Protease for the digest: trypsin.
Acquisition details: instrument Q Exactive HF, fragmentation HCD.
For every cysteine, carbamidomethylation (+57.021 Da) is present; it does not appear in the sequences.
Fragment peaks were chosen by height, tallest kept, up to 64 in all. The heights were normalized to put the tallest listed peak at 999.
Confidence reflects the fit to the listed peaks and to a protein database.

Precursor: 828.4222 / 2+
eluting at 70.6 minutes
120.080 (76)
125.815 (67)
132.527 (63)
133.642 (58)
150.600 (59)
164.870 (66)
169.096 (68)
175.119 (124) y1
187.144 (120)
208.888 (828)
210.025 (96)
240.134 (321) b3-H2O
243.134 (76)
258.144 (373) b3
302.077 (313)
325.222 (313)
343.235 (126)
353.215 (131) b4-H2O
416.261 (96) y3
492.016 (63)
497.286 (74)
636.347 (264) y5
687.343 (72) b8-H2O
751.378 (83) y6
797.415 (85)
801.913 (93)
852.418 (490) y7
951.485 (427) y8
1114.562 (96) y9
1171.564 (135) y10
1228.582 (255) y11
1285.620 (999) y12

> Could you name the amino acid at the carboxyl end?
Arginine, written R.

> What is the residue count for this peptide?
Residue count: 16.

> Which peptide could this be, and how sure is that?
  VGTIGGGYVTDGYIQR, probability 0.99

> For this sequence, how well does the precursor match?
m/z calculated: 828.4230. Resulting error: -1.0 ppm.